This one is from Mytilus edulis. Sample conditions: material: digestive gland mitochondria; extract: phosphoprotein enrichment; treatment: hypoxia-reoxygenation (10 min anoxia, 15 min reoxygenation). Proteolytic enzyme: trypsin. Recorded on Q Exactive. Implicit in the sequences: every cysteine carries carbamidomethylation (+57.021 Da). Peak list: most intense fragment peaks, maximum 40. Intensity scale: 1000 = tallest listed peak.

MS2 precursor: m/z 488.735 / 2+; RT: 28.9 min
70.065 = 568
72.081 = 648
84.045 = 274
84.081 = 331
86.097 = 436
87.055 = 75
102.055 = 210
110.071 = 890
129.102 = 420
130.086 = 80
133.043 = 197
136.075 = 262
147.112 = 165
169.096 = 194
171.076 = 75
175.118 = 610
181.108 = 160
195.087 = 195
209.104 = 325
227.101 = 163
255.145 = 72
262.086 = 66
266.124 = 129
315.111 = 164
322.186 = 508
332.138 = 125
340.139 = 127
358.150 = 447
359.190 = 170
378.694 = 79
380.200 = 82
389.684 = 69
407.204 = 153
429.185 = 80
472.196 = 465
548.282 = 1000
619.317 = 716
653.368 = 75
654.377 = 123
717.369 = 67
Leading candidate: YGHAPEFR
Conf.: 0.99
Could also be: none
PTMs: none
Theoretical neutral mass: 975.4563 Da
Intensity explained: 64%
Backbone bonds with an ion: 6 of 7
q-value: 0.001
Measured neutral mass: 975.455 Da
Fragment ions: 548.282 y_4 | 110.071 H immonium | 619.317 y_5 | 175.118 y_1 | 70.065 P immonium | 322.186 y_2 | 358.150 b_3 | 209.104 int HA | 84.045 E-H2O immonium | 136.075 Y immonium | 102.055 E immonium | 195.087 int GH | 169.096 int AP | 227.101 int PE | 181.108 int HA-CO | 407.204 y_7++ | 266.124 int GHA | 340.139 b_3-H2O | 429.185 b_4 | 378.694 y_6++